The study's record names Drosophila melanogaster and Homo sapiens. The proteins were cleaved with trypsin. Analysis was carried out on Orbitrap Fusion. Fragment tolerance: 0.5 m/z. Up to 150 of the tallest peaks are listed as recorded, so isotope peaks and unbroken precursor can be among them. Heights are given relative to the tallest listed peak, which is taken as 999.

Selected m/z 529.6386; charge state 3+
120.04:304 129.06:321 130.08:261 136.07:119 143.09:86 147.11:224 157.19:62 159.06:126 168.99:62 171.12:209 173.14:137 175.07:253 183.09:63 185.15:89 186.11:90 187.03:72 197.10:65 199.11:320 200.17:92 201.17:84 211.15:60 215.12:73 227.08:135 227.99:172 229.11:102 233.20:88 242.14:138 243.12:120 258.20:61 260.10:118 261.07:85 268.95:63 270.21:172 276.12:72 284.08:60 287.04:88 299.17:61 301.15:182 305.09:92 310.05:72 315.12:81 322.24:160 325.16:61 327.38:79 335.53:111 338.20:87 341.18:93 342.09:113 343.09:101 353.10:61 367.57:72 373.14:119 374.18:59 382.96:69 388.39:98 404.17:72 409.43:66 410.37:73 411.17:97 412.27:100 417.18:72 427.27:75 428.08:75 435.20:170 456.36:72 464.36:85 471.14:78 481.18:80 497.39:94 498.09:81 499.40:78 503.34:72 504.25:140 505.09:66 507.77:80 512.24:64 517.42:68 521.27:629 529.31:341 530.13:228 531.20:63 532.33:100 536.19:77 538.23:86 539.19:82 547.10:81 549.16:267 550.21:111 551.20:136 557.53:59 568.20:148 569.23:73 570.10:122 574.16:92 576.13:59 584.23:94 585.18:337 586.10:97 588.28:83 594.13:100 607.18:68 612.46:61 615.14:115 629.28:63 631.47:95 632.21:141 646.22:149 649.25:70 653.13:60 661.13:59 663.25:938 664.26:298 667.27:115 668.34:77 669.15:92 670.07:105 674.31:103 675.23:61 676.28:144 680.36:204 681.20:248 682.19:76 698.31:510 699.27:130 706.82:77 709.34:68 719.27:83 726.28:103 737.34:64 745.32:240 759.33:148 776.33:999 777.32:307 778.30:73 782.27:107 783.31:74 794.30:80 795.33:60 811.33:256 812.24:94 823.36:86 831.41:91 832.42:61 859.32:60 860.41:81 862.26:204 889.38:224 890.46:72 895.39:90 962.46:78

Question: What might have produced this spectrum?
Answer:
1. NKLDNLLINNLFR: 0.99

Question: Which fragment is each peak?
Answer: 175.07 is y1 | 435.20 is y3 | 549.16 is y4 | 663.25 is y5 | 776.33 is y6 | 889.38 is y7 | 471.14 is b4 | 585.18 is b5 | 698.31 is b6 | 811.33 is b7 | 706.82 is b12 2+ | 305.09 is y2-NH3 | 417.18 is y3-H2O | 646.22 is y5-NH3 | 215.12 is a2 | 120.04 is F immonium | 550.21 is y4 iso1 | 586.10 is b5 iso1 | 664.26 is y5 iso1 | 699.27 is b6 iso1 | 777.32 is y6 iso1 | 812.24 is b7 iso1 | 890.46 is y7 iso1